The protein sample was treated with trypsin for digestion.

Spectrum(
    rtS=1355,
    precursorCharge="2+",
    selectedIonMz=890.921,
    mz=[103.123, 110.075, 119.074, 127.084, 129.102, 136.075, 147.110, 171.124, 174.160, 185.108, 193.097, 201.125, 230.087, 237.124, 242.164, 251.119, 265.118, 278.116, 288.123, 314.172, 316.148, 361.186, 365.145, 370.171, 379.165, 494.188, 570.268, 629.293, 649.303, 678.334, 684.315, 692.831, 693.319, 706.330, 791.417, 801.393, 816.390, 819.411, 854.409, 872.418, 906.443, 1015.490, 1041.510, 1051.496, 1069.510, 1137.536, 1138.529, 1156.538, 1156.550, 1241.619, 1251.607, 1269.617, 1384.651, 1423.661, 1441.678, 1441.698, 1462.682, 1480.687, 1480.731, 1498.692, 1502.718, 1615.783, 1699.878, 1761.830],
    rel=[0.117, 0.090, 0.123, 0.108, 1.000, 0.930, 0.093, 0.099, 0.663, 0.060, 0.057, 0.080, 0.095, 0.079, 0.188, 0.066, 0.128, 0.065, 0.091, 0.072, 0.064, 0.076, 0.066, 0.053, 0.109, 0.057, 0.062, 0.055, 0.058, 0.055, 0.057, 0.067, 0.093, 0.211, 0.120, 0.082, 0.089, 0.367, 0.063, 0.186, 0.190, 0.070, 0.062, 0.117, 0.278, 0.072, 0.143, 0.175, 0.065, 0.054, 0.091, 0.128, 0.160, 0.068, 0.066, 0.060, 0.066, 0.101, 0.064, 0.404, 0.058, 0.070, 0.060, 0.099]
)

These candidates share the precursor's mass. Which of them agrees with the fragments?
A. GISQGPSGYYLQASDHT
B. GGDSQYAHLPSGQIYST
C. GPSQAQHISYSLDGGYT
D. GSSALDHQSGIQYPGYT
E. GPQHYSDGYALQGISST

Answer: C
The number of matched b and y ions is 1 for A, 1 for B, 11 for C, 2 for D and 1 for E.

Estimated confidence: 90%
Peaks accounted for: 370.171 b4, 706.330 b7, 819.411 b8, 906.443 b9, 1069.510 b10, 1156.538 b11, 1269.617 b12, 1384.651 b13, 692.831 b13++, 1441.678 b14, 1498.692 b15, 265.118 y2-H2O, 379.165 y4-H2O, 494.188 y5-H2O, 801.393 b8-H2O, 1051.496 b10-H2O, 1138.529 b11-H2O, 570.268 b11-NH3++, 1251.607 b12-H2O, 684.315 b13-NH3++, 1423.661 b14-H2O, 1480.687 b15-H2O, 678.334 a7, 791.417 a8, 1041.510 a10, 201.125 internal-IS, 278.116 internal-GGY, 316.148 internal-SLD, 649.303 internal-PSQAQH, 136.075 imm Y